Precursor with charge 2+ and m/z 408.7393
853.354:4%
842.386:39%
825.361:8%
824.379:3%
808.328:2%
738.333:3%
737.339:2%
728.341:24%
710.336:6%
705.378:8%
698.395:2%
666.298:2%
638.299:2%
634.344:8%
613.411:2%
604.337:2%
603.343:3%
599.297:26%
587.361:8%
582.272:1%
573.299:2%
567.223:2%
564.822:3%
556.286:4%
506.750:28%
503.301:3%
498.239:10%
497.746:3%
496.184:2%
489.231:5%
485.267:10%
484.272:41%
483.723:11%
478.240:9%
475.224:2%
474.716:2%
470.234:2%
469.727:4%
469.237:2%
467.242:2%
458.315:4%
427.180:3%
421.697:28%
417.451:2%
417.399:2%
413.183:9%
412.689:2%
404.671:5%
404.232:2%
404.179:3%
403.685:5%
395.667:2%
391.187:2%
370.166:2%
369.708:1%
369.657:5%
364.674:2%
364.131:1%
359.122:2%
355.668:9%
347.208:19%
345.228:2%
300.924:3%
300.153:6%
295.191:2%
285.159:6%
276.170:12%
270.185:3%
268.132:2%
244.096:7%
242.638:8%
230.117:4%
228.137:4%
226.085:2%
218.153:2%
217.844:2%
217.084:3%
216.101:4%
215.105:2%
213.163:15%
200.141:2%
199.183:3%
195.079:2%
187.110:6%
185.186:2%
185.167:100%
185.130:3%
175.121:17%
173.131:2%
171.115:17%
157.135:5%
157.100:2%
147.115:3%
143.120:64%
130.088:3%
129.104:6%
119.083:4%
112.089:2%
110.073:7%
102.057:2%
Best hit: TQEIGIR (confidence 0.90)
Modifications: none
Formula: C34H61N11O12
Calculated monoisotopic mass: 815.4501 Da
Mass error: +17.0 ppm
Explained intensity: 5%
Bonds covered: 4 of 6
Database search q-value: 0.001
Organism: Leuconostoc gelidum
Precursor neutral mass: 815.464 Da
Order not shown by the fragments: T1-Q2, G5-I6
Fragment annotation: 175.121 (y1); 345.228 (y3); 458.315 (y4); 587.361 (y5); 230.117 (b2); 698.395 (y6-NH3); 102.057 (imm(E)); 112.089 (imm(R-NH3))
Probable co-eluting peptide: LVGLNEDHATR (3+), giving 213.163 (b2); 270.185 (b3); 276.170 (y2); 347.208 (y3); 484.272 (y4); 599.297 (y5); 728.341 (y6); 842.386 (y7)

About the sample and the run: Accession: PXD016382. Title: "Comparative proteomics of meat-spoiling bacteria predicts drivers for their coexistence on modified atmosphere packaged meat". Recorded for this sample: material: bacterial cells; medium: meat simulation medium; time: exponential growth phase. The digest was prepared with trypsin. MS2 spectra: HCD, acquired on Q Exactive HF-X.